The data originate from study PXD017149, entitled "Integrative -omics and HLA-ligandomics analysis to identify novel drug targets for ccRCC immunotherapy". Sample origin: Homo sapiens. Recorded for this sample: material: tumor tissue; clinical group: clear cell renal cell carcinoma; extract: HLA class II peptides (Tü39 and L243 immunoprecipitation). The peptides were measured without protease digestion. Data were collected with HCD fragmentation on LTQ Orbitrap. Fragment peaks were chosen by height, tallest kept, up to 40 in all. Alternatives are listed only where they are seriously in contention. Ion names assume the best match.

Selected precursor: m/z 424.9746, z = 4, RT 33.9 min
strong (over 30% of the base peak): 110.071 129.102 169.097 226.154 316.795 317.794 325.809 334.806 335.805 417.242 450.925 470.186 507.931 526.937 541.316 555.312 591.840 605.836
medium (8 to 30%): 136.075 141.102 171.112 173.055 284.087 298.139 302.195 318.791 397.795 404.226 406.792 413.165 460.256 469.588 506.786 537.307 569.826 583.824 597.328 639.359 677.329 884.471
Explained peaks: 110.071 immonium H, 136.075 immonium Y, 171.112 a2, 173.055 y2-NH3, 298.139 int PAE, 404.226 b10^3+, 460.256 b12^3+, 470.186 y5-NH3, 537.307 b9^2+, 597.328 b10-NH3^2+, 605.836 b10^2+, 677.329 y12-NH3^2+
Peptide: TPKIQVYSRHPAENG (prob. 60%)